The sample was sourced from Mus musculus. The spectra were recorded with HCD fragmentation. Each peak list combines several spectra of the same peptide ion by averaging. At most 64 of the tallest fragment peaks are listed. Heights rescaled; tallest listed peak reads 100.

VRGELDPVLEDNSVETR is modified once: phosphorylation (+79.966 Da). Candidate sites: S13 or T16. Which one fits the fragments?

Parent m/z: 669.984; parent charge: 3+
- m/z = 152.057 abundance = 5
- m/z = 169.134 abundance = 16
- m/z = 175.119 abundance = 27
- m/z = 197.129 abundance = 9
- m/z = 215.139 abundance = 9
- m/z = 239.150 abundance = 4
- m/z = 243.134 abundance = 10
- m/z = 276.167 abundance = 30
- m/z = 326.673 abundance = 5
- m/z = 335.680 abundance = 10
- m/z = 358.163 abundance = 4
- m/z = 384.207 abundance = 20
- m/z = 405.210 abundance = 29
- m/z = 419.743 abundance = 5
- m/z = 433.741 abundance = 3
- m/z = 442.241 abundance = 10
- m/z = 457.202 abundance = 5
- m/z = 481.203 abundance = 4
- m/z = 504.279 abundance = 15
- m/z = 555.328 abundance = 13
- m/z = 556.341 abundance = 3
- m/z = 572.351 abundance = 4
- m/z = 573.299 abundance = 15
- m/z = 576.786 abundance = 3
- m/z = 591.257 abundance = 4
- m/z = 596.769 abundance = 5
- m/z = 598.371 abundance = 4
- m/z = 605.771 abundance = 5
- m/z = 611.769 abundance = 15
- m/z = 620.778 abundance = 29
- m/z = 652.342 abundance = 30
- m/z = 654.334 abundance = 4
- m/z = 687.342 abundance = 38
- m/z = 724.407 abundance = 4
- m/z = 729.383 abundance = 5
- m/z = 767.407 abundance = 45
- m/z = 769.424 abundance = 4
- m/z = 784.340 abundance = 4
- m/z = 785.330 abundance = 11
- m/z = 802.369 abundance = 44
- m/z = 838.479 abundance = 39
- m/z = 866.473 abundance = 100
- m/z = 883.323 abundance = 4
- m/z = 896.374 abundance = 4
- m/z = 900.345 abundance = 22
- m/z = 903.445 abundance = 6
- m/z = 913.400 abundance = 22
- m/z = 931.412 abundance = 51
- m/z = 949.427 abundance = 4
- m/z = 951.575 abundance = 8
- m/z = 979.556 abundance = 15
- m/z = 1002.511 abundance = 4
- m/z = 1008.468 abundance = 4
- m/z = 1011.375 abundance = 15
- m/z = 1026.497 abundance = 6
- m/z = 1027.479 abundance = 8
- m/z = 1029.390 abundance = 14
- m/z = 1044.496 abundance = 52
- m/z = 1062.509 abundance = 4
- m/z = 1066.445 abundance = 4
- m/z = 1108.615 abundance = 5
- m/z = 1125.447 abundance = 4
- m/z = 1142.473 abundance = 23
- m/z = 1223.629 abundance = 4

Placement on S13 fits y2 at 276.167, y3 at 405.210 and y4 at 504.279; placement on T16 does not. The modification is located at S13, i.e. VRGELDPVLEDNS(ph)VETR.

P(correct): 0.98
Matched peaks: 866.473 b8, 1044.496 y9-H3PO4, 931.412 y8-H3PO4, 767.407 b7, 802.369 b14++, 838.479 a8, 687.342 y6-H3PO4, 276.167 y2, 652.342 b6-H2O, 405.210 y3, 175.119 y1, 1142.473 y9, 900.345 y7, 384.207 b7++, 169.134 int(PV-CO), 573.299 y5-H3PO4, 1011.375 y8-H2O, 979.556 b9, 504.279 y4, 1029.390 y8, 555.328 b5, 335.680 b6++, 243.134 int(EL), 442.241 b4, 215.139 int(EL-CO), 197.129 int(PV), 951.575 a9, 326.673 b6-H2O++, 239.150 b2-NH3, 883.323 y7-NH3, 358.163 int(ELD), 1125.447 y9-NH3, 1223.629 b11, 433.741 b8++